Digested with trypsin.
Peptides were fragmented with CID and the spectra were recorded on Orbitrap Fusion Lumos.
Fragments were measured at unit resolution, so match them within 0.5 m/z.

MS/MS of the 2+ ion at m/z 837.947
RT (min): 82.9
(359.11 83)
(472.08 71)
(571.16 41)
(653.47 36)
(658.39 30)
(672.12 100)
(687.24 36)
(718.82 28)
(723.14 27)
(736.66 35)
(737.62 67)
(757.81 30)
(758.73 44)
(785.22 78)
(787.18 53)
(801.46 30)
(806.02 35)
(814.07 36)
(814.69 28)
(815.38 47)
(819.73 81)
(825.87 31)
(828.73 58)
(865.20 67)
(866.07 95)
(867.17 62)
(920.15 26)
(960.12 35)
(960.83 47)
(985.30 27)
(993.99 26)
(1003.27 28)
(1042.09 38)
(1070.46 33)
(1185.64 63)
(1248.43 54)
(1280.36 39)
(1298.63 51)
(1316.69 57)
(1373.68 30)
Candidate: TTVSTDGDIITVLSPR [confident]
Chemical formula: C71H123N19O27 | Monoisotopic mass: 1673.8836 Da | Share of listed intensity explained: 42% | Backbone bonds with an ion: 10 of 15 | Neutral mass: 1673.879 Da
Annotation:
y3+	359.11
y4+	472.08
y5+	571.16
y6+	672.12
y13++	687.24
y14++	736.66
y7+	785.22
y15++	787.18
p-H2O++	828.73
b10-H2O+	985.30
b10+	1003.27
y10+	1070.46
y11+	1185.64
b13+	1316.69
y13+	1373.68